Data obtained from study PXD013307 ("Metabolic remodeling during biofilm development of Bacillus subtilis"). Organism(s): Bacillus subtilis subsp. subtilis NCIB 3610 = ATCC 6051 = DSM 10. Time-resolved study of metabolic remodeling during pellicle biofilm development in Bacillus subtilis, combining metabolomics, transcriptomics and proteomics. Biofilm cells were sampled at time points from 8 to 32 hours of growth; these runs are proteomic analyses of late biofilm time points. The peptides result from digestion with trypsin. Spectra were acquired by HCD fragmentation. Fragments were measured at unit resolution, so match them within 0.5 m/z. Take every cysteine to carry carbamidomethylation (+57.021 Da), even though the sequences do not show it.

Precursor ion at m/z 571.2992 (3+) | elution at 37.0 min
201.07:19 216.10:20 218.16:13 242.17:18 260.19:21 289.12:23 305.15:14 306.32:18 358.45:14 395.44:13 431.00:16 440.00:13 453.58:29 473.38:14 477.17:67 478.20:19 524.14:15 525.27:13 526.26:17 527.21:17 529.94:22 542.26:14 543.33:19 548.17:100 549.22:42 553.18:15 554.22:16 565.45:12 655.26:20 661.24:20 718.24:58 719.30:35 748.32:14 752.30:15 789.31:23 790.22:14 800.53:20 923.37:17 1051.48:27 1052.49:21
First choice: TNIGHLDTAAGLAGCIK - 0.99
Chemical formula: C72H122N22O24S | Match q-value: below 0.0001 | Measured neutral mass: 1710.876 Da
Annotation:
y2	260.19
y4	477.17
y5	548.17
y6	661.24
y7	718.24
y8	789.31
y8^2+	395.44
y9^2+	431.00
b2	216.10
b9	923.37
b11	1051.48
b11^2+	526.26
y2-18	242.17
parent-18^3+	565.45
y4 iso1	478.20
y5 iso1	549.22
y7 iso1	719.30
y8 iso1	790.22
b11 iso1	1052.49